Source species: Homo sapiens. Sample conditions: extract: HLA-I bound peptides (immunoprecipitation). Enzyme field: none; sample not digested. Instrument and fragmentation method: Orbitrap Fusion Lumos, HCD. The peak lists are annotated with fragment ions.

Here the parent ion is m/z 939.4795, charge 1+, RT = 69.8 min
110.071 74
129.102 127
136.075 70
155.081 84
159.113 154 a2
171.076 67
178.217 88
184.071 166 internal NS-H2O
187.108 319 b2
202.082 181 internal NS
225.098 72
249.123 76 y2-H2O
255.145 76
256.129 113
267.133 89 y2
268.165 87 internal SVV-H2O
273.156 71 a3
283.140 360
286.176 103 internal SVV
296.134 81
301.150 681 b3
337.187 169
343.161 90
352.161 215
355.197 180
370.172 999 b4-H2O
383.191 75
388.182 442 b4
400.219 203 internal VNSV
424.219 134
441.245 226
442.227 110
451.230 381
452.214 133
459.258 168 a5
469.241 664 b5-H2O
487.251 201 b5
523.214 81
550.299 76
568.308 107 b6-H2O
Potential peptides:
#1 SVNSVVSTF, 99%
PTMs: none
Chemical formula: C41H66N10O15
Monoisotopic mass: 938.4709 Da
Explained intensity: 60%
Protein: WD repeat-containing protein 1 (WDR1, O75083)
Taxon: Homo sapiens
Order not shown by the fragments: S1-V2, V6-S7, T8-F9